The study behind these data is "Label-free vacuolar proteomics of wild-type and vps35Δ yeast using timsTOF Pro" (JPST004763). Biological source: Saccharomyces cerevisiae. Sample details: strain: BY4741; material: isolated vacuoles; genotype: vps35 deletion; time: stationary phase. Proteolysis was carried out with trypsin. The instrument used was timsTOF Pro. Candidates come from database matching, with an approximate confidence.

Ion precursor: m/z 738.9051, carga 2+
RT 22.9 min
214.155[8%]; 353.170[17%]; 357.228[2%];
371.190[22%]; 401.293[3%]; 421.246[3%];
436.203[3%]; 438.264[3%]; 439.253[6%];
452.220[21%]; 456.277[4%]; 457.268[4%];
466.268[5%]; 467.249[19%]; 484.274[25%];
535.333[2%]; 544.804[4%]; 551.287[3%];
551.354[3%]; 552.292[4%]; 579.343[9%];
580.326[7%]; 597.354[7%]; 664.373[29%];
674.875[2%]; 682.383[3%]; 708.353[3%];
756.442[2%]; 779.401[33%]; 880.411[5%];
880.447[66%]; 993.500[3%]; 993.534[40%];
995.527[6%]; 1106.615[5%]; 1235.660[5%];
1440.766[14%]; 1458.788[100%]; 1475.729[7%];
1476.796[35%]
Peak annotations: {"y(3) +NYR": 452.22, "y(4) +V": 551.29, "y(5) +L": 664.37, "y(6) +D": 779.40, "y(7) +T": 880.45, "y(8) +L": 993.53, "y(9) +I": 1106.62, "y(10) +E": 1235.66, "y(11)^2+ +I": 674.88, "b(3) +QIE": 371.19, "b(4) +I": 484.27, "b(5) +L": 597.35, "y(9)-18^2+": 544.80, "b(4)-18": 466.27, "b(4)-17": 467.25, "b(5)-18": 579.34, "b(5)-17": 580.33, "a(2)": 214.16, "a(4)": 456.28, "precursor": 1476.80}
Possible peptides:
  QIEILTDLVNYR 99%
Modified residues: none; Calculated monoisotopic mass: 1475.7984 Da; Cleavages seen: 9 of 11; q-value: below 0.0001; Protein match: Imitation switch two complex protein 1 (ITC1, P53125); Protein's organism: Saccharomyces cerevisiae; Precursor neutral mass: 1475.796 Da; Order taken from the database: N10-R12